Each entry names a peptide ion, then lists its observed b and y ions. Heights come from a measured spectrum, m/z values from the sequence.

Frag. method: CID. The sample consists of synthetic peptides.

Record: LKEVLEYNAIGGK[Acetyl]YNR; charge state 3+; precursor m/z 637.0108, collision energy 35
242.186; 0.02 b2
289.162; 0.03 y2
311.669; 0.02 y4²⁺
340.180; 0.03 y5²⁺
368.690; 0.10 y6²⁺
425.233; 0.15 y7²⁺
452.225; 0.13 y3
460.751; 0.03 y8²⁺
470.297; 0.05 b4
495.269; 0.02 b8²⁺
517.773; 0.04 y9²⁺
530.787; 0.11 b9²⁺
583.381; 0.05 b5
587.329; 0.41 b10²⁺
599.304; 0.09 y10²⁺
615.840; 0.13 b11²⁺
622.331; 0.04 y4
663.826; 0.04 y11²⁺
679.352; 0.17 y5
712.424; 0.06 b6
720.367; 0.03 y12²⁺
729.404; 0.06 b13²⁺
736.374; 1.00 y6
769.902; 0.01 y13²⁺
810.935; 0.03 b14²⁺
834.423; 0.02 y14²⁺
849.458; 0.13 y7
867.957; 0.03 b15²⁺
875.487; 0.03 b7
920.495; 0.03 y8
989.530; 0.04 b8
1060.567; 0.19 b9
1173.651; 0.08 b10
1230.673; 0.01 b11

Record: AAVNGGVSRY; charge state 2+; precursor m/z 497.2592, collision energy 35
143.081; 0.02 b2
182.081; 0.18 y1
242.150; 0.23 b3
338.182; 0.16 y2
356.193; 0.18 b4
376.688; 0.04 y7²⁺
406.722; 0.52 b9²⁺
413.214; 0.10 b5
425.214; 0.89 y3
426.222; 1.00 y8²⁺
461.741; 0.07 y9²⁺
470.236; 0.09 b6
524.283; 0.24 y4
569.304; 0.18 b7
581.304; 0.41 y5
638.326; 0.72 y6
656.336; 0.05 b8
752.369; 1.00 y7
812.437; 0.33 b9
851.437; 0.18 y8

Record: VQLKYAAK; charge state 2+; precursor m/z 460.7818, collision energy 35
147.113; 0.06 y1
218.150; 0.03 y2
228.134; 0.34 b2
289.187; 0.03 y3
341.218; 0.07 b3
347.218; 0.01 y6²⁺
387.729; 0.01 b7²⁺
411.248; 0.17 y7²⁺
452.250; 0.37 y4
580.345; 0.22 y5
632.377; 0.02 b5
693.429; 1.00 y6
703.414; 0.05 b6
774.451; 0.16 b7
821.488; 0.03 y7

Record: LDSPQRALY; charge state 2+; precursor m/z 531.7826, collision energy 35
182.081; 0.25 y1
229.118; 0.09 b2
295.165; 0.08 y2
316.150; 0.06 b3
349.185; 0.02 b6²⁺
366.202; 0.02 y3
374.211; 0.10 y6²⁺
384.704; 0.09 b7²⁺
417.727; 0.33 y7²⁺
441.246; 1.00 b8²⁺
475.241; 0.02 y8²⁺
522.303; 0.46 y4
650.362; 0.02 y5
697.363; 0.06 b6
747.415; 0.13 y6
768.400; 0.14 b7
834.447; 0.14 y7
881.484; 0.47 b8
949.474; 0.02 y8